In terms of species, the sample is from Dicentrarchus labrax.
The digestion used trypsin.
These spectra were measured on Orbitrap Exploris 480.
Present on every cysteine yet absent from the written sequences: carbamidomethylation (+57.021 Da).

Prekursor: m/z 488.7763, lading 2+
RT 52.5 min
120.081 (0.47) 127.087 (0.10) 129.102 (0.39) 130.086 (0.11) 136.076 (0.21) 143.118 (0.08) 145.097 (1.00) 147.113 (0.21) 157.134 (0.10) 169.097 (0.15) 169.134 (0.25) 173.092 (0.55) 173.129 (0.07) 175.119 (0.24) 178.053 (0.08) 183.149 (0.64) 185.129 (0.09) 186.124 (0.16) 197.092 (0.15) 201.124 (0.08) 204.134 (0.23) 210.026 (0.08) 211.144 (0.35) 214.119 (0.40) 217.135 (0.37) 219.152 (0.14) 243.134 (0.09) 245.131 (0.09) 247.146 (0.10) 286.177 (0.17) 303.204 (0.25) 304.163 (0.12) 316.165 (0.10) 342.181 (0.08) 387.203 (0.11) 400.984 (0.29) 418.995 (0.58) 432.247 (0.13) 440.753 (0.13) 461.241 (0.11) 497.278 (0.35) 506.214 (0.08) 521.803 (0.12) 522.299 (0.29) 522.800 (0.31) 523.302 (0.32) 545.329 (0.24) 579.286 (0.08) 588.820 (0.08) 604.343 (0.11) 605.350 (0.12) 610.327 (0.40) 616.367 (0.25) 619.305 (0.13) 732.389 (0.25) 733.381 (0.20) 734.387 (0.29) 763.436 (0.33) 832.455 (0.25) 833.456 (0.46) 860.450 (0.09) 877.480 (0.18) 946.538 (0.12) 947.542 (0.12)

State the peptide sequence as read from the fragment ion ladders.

Taking the precursor at m/z 488.7763 with its charge of 2+, we get a neutral mass of 975.538 Da.

y series from the C-terminal end, starting value H2O + H+ (19.018):
y1 147.113: +128.095 = K
y2 204.134: +57.021 = G
y3 303.204: +99.070 = V
y4 432.247: +129.043 = E
y5 545.329: +113.082 = L/I
y6 616.367: +71.038 = A
y7 763.436: +147.069 = F
y8 877.480: +114.044 = N
How far from the last y ion to MH+? 99.07 = V

The matching peptide is VNFALEVGK; 975.539 Da is its calculated mass. The masses do not tell L from I, so that choice is not read from the ladders.

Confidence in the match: 0.99
Matched peaks: 120.081 -> imm F, 129.102 -> y1-H2O, 130.086 -> y1-NH3, 147.113 -> y1, 186.124 -> a2, 197.092 -> b2-NH3, 204.134 -> y2, 214.119 -> b2, 286.177 -> y3-NH3, 303.204 -> y3, 432.247 -> y4, 461.241 -> int(FALE), 545.329 -> y5, 616.367 -> y6, 763.436 -> y7, 860.450 -> y8-NH3, 877.480 -> y8